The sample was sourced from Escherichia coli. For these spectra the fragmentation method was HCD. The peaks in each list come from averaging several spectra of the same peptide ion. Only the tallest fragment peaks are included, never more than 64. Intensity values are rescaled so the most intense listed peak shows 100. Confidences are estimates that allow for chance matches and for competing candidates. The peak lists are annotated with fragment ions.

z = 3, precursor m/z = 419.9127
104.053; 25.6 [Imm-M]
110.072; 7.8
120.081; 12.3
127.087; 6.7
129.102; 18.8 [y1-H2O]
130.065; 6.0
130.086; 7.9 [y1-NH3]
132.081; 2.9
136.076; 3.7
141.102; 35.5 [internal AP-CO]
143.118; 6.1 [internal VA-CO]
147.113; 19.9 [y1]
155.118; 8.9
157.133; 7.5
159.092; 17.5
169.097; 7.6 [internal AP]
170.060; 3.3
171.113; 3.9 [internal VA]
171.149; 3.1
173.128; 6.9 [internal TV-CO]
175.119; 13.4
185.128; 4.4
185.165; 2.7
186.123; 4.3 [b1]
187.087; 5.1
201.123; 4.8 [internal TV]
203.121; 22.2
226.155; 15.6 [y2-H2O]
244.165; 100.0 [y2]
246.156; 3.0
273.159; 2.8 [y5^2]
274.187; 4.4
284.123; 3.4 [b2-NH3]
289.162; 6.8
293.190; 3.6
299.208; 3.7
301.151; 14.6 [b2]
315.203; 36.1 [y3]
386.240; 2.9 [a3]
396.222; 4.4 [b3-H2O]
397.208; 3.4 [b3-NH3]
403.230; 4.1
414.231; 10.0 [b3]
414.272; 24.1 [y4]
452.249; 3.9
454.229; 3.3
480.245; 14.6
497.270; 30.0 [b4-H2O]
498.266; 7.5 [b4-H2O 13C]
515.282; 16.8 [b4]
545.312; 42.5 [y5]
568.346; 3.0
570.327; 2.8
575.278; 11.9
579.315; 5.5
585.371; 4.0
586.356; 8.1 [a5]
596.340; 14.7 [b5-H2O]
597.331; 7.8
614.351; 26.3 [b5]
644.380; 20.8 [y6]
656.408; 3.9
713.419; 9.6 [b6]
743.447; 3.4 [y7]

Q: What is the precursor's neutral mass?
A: Applying (m/z − 1.00728) × 3 yields 1256.716 Da.

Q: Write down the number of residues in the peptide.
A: Its length is 11 residues.

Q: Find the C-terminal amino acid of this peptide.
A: K, that is, lysine.

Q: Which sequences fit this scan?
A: [Carbamidomethyl]-KDITVVMVAPK
Est. probability: 0.95

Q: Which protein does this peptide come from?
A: Ketol-acid reductoisomerase (NADP(+)) (ilvC, P05793), residues 145 to 155.

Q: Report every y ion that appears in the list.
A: y1, y2, y3, y4, y5, y6 and y7.